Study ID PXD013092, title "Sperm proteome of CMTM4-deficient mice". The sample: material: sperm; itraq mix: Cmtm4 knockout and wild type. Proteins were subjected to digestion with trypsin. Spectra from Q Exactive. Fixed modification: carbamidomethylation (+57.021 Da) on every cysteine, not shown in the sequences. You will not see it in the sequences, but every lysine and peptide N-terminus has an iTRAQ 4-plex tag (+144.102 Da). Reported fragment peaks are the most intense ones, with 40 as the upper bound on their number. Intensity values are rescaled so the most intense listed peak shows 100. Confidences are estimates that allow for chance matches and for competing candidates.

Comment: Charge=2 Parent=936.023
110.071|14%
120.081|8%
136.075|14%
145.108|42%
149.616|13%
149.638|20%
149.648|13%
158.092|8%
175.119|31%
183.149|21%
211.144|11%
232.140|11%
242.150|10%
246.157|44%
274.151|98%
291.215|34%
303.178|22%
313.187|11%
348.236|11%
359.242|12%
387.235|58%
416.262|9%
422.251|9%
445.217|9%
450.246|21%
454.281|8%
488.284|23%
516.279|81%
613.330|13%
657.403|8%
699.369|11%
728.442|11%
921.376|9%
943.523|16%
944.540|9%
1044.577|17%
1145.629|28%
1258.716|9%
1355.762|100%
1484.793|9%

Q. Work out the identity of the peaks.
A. y1 (175.119), y2 (232.140), y3 (303.178), y4 (416.262), y6 (657.403), y7 (728.442), y9 (943.523), y10 (1044.577), y11 (1145.629), y12 (1258.716), y13 (1355.762), y14 (1484.793), b1 (274.151), b2 (387.235), b3 (516.279), b4 (613.330), y1-NH3 (158.092), a1 (246.157), a2 (359.242), a3 (488.284), int. PI-CO (183.149), int. PI (211.144), int. LQ (242.150), int. QAL (313.187), whole tag (145.108)

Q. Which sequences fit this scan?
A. ELEPITTSQALQIAGR - 0.99

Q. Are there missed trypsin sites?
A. It has none.

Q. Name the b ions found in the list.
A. b1, b2, b3 and b4.

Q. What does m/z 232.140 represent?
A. Peak m/z 232.140 -> y2: the last 2 residues (GR), charge 1+.